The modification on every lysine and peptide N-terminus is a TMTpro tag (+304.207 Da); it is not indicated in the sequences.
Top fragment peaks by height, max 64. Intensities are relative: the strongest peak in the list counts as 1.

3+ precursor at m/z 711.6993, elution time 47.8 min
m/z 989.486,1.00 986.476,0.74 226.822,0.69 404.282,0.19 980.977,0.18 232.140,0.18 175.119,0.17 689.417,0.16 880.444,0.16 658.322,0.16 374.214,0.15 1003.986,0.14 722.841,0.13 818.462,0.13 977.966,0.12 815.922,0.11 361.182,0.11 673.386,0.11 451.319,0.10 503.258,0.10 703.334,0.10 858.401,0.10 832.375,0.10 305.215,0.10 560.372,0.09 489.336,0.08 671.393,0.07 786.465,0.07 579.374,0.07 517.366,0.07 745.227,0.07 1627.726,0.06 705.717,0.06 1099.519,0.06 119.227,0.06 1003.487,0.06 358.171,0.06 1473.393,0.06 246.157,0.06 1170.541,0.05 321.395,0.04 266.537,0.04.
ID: LAAEEQAQREAEEQAR, 99%
Formula: C81[13C]7H146N26[15N]2O33
Theoretical neutral mass: 2132.0783 Da
Precursor mass error: -1.0 ppm
Matched intensity: 33%
Backbone bonds with an ion: 11 of 15
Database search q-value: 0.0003
Order not fixed by the main ion series: Q6-R9, A11-E12
Peak labels: 175.119 is y1 | 689.417 is b4 | 880.444 is b13 2+ | 658.322 is y11 2+ | 374.214 is y3 | 722.841 is y12 2+ | 818.462 is b5 | 815.922 is b12 2+ | 503.258 is y4 | 703.334 is y6 | 858.401 is y15 2+ | 832.375 is y7 | 305.215 is whole tag | 560.372 is b3 | 489.336 is b2 | 1627.726 is y14-NH3 | 1099.519 is y9-NH3 | 246.157 is y2 | 1170.541 is y10-NH3

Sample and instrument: Cleaved with trypsin. Spectra from Orbitrap Fusion Lumos.